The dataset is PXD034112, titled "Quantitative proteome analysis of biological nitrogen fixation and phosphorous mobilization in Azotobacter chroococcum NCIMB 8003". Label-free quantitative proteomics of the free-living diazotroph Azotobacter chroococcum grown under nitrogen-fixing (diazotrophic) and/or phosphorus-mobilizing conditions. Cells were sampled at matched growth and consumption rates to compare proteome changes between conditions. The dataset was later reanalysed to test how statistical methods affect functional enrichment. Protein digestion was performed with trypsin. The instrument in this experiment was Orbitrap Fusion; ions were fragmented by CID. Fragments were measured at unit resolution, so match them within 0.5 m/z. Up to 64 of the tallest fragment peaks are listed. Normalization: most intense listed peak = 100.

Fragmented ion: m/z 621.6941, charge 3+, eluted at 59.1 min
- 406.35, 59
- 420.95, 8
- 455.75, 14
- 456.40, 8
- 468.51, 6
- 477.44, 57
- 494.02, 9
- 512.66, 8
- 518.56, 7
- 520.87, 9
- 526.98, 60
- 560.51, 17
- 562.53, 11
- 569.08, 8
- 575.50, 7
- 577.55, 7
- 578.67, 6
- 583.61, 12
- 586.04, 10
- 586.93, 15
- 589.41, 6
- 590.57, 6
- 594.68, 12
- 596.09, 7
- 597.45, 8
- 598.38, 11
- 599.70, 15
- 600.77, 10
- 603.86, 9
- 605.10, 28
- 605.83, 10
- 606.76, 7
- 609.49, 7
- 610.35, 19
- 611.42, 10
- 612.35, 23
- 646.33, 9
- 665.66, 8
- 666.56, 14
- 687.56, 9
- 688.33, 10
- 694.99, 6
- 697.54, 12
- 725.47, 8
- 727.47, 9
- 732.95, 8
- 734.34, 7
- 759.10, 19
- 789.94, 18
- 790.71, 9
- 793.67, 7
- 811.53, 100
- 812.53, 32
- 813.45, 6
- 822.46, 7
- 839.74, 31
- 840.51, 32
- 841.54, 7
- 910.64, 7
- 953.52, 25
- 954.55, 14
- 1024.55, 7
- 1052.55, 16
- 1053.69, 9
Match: EGVQQNAILVPQQAVIR
Chance of being right: 0.90
PTMs: none | Elemental formula: C81H139N25O25 | Theoretical neutral mass: 1862.0374 Da | Error: +12.4 ppm | Bonds covered: 7 of 16 | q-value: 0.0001 | Neutral mass: 1862.060 Da
Peak labels:
406.35 y(7)++
420.95 b(8)++
455.75 y(8)++
468.51 b(9)-H2O++
477.44 b(9)++
512.66 y(9)++
526.98 b(10)++
569.08 y(10)++
575.50 b(11)++
725.47 y(13)++
727.47 b(7)
789.94 y(14)++
811.53 y(7)
812.53 y(7) iso1
822.46 b(8)-H2O
840.51 b(8)
841.54 b(8) iso1
910.64 y(8)
953.52 b(9)
954.55 b(9) iso1
1052.55 b(10)
1053.69 b(10) iso1